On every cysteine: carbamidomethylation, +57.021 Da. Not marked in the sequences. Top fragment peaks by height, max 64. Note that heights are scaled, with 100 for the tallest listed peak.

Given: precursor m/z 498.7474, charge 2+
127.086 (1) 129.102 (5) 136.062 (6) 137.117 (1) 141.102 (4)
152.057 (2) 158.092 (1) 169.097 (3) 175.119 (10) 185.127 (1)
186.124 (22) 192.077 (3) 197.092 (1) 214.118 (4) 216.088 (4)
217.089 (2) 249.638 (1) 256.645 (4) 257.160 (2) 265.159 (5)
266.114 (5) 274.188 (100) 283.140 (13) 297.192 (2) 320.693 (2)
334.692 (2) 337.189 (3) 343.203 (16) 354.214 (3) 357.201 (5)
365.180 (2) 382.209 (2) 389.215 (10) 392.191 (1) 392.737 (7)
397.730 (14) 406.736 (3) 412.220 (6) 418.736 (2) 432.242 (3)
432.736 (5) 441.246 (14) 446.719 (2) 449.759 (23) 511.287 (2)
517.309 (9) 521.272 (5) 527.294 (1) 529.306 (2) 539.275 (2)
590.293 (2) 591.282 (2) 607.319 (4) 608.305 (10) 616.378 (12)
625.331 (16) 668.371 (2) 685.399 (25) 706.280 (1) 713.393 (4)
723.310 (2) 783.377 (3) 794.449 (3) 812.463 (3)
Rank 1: NVS(ph)VKDVR
Estimated confidence: 0.99
Other contenders: none
Formula: C38H70N13O16P
Error: +0.1 ppm
Bonds covered: 6 of 7
Precursor neutral mass: 995.480 Da
Ions assigned:
127.086 (1)[?] 129.102 (5)[?] 136.062 (6)[?] 137.117 (1)[?] 141.102 (4)[?]
152.057 (2)[?] 158.092 (1)[y(1)-NH3] 169.097 (3)[?] 175.119 (10)[y(1)] 185.127 (1)[?]
186.124 (22)[a(2)] 192.077 (3)[?] 197.092 (1)[b(2)-NH3] 214.118 (4)[b(2)] 216.088 (4)[?]
217.089 (2)[?] 249.638 (1)[?] 256.645 (4)[?] 257.160 (2)[y(2)-NH3] 265.159 (5)[?]
266.114 (5)[?] 274.188 (100)[y(2)] 283.140 (13)[b(3)-H3PO4] 297.192 (2)[?] 320.693 (2)[?]
334.692 (2)[?] 337.189 (3)[?] 343.203 (16)[y(6)-H3PO4++] 354.214 (3)[?] 357.201 (5)[?]
365.180 (2)[?] 382.209 (2)[b(4)-H3PO4] 389.215 (10)[y(3)] 392.191 (1)[y(6)++] 392.737 (7)[y(7)-H3PO4++]
397.730 (14)[?] 406.736 (3)[?] 412.220 (6)[?] 418.736 (2)[?] 432.242 (3)[?]
432.736 (5)[?] 441.246 (14)[?] 446.719 (2)[?] 449.759 (23)[precursor-H3PO4++] 511.287 (2)[?]
517.309 (9)[y(4)] 521.272 (5)[?] 527.294 (1)[?] 529.306 (2)[?] 539.275 (2)[?]
590.293 (2)[?] 591.282 (2)[?] 607.319 (4)[?] 608.305 (10)[?] 616.378 (12)[y(5)]
625.331 (16)[b(6)-H3PO4] 668.371 (2)[?] 685.399 (25)[y(6)-H3PO4] 706.280 (1)[b(6)-NH3] 713.393 (4)[?]
723.310 (2)[b(6)] 783.377 (3)[y(6)] 794.449 (3)[?] 812.463 (3)[?]

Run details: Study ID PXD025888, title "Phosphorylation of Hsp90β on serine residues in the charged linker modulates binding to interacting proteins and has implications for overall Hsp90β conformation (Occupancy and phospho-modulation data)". The material is from Homo sapiens. The mass spectrometer was Orbitrap Fusion.